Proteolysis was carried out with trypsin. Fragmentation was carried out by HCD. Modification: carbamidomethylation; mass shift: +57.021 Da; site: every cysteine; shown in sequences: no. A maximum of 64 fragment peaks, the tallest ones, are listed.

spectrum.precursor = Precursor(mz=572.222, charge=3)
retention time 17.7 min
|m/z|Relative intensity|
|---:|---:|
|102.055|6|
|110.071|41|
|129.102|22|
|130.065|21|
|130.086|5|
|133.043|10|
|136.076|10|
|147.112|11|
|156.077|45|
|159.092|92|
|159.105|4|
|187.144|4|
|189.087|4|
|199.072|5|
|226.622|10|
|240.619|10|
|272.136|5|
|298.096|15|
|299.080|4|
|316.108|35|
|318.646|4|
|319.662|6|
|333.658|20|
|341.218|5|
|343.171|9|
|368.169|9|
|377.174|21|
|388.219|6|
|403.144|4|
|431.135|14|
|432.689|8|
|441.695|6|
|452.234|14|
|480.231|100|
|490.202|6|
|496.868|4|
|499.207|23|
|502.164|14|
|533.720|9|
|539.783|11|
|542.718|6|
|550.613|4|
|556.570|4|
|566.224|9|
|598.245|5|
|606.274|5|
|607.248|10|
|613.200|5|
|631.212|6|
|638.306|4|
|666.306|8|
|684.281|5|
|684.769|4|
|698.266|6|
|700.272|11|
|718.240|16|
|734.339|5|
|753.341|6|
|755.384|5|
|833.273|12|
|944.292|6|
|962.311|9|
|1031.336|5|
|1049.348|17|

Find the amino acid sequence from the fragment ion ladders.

The neutral mass is 1713.644 Da for the 3+ precursor at m/z 572.222.

y ladder, read from the C-terminal end, beginning with water plus a proton (19.018):
y1 156.077: +137.059 = H
y2 316.108: +160.031 = C(+57.02)
y3 431.135: +115.027 = D
y4 502.164: +71.029 = A
y5 631.212: +129.048 = E
y6 718.240: +87.028 = S
y7 833.273: +115.033 = D
y8 962.311: +129.038 = E
y9 1049.348: +87.037 = S
Step from the last y ion to MH+: 665.30 = a gap, left open

b ladder (N-terminus first), start = proton (1.007):
b2 272.136: +271.129 = a gap that may be D + R (this step gives no order)
b3 343.171: +71.035 = A
b4 480.231: +137.060 = H
b5 666.306: +186.075 = W
b6 753.341: +87.035 = S

What the steps support is [271.129]AHWSEDSEADCH; they leave the rest open.

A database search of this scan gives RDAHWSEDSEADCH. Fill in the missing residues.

RD accounts for the 271.129 gap (calc. 271.128).
Whole peptide: calculated 1713.644 Da, measured 1713.644.

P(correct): 0.99
Explained peaks: 156.077 (y1) | 316.108 (y2) | 431.135 (y3) | 502.164 (y4) | 631.212 (y5) | 718.240 (y6) | 833.273 (y7) | 962.311 (y8) | 1049.348 (y9) | 272.136 (b2) | 343.171 (b3) | 480.231 (b4) | 240.619 (b4²⁺) | 666.306 (b5) | 333.658 (b5²⁺) | 753.341 (b6) | 377.174 (b6²⁺) | 441.695 (b7²⁺) | 499.207 (b8²⁺) | 542.718 (b9²⁺) | 607.248 (b10²⁺) | 700.272 (b12²⁺) | 298.096 (y2-H2O) | 613.200 (y5-H2O) | 944.292 (y8-H2O) | 1031.336 (y9-H2O) | 368.169 (b6-H2O²⁺) | 432.689 (b7-H2O²⁺) | 490.202 (b8-H2O²⁺) | 533.720 (b9-H2O²⁺) | 598.245 (b10-H2O²⁺) | 452.234 (a4) | 566.224 (p-H2O³⁺) | 403.144 (internal DSEA) | 102.055 (imm(E)) | 110.071 (imm(H)) | 133.043 (imm(C(cam))) | 159.092 (imm(W))